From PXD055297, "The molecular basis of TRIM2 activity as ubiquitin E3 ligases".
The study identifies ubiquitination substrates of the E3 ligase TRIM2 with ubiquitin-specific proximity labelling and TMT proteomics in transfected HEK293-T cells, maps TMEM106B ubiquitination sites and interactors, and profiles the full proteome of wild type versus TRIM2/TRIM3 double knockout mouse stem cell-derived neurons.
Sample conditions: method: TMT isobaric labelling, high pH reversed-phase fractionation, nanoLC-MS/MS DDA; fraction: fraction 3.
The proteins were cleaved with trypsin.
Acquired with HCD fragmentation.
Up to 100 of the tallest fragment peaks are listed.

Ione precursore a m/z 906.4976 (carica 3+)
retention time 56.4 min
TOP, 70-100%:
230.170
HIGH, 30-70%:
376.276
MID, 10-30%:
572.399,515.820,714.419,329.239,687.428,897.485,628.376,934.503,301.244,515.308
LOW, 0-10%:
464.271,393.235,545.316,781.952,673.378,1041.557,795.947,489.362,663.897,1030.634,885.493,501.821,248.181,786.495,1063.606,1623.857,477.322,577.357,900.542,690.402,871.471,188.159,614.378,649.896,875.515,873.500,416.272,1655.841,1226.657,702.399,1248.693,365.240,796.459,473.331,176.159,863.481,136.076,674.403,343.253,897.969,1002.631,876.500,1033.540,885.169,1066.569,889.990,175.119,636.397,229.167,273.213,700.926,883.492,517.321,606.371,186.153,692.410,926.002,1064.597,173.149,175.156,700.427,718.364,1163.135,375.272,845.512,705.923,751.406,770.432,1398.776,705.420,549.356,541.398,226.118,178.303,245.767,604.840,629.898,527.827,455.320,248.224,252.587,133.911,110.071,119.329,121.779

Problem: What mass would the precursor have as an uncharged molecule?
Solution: (m/z − 1.00728) × 3 = 2716.471 Da.

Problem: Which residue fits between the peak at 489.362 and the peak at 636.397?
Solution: Between the peaks lies a gap of 147.035, matching methionine (M) with oxidation, for which the residue mass is 147.035.

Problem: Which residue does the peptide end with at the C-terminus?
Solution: K, that is, lysine.

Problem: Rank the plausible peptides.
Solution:
  [+229.1629]-VSEQK[+229.1629]PQATYYNVDM[+15.9949]LK[+229.1629]: 0.99

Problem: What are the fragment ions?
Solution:
136.076: immonium Y
230.170: whole tag
301.244: a1
329.239: b1
376.276: y1
416.272: b2
489.362: y2
515.820: b5^2+
517.321: a3
545.316: b3
572.399: y3-CH4SO
628.376: b7^2+
636.397: y3
663.897: b8^2+
673.378: b4
687.428: y4-CH4SO
702.399: internal-SEQK[+229.1629]
705.420: b9-H2O^2+
705.923: b9-H2O^2+ M+1
714.419: b9^2+
786.495: y5-CH4SO
795.947: b10^2+
885.169: precursor-CH4SO^3+
900.542: y6-CH4SO
926.002: b12-NH3^2+
934.503: b12^2+
1002.631: a5
1030.634: b5
1041.557: b14^2+
1063.606: y7-CH4SO
1623.857: y12-CH4SO